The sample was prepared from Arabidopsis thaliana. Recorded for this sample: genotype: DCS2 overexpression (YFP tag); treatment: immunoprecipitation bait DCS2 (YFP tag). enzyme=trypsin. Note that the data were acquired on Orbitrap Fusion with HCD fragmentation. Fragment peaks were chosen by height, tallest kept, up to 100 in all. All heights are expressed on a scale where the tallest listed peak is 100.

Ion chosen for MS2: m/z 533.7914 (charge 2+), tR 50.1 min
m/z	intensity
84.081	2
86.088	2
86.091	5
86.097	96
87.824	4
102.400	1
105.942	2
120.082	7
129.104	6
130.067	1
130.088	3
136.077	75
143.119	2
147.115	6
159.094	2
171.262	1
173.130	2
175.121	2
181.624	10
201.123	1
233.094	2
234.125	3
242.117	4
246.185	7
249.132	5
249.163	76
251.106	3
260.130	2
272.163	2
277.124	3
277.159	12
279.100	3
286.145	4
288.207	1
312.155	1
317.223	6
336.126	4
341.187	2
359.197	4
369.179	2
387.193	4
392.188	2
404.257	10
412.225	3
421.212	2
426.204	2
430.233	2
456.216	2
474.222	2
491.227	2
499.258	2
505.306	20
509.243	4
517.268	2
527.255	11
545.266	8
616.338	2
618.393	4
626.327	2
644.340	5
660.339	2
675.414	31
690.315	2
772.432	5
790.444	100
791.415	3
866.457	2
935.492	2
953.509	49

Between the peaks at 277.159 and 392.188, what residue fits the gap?
The interval measures 115.029 and matches aspartate (D), residue mass 115.027.

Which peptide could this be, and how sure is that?
1. IYDGITSAVK (0.99)

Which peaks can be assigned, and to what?
y1 147.115
y2 246.185
y3 317.223
y4 404.257
y5 505.306
y6 618.393
y7 675.414
y8 790.444
y9 953.509
b2 277.159
b3 392.188
y1-H2O 129.104
y1-NH3 130.088
y8-H2O 772.432
y9-H2O 935.492
a2 249.163
internal TSA-H2O 242.117
internal YD-CO 251.106
internal TSA 260.130
internal GIT 272.163
internal YD 279.100
internal DGI 286.145
internal YDG 336.126
internal GITS 359.197
internal DGIT 387.193
imm(K-NH3) 84.081
imm(L/I) 86.097
imm(Y) 136.077

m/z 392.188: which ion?
m/z 392.188 represents b3, namely the first 3 residues (IYD), charge 1+.

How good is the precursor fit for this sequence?
Theory gives m/z 533.7926; the error is then -2.2 ppm.

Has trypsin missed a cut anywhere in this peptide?
None.

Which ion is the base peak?
m/z 790.444 is labelled y8, which refers to the last 8 residues (DGITSAVK), charge 1+.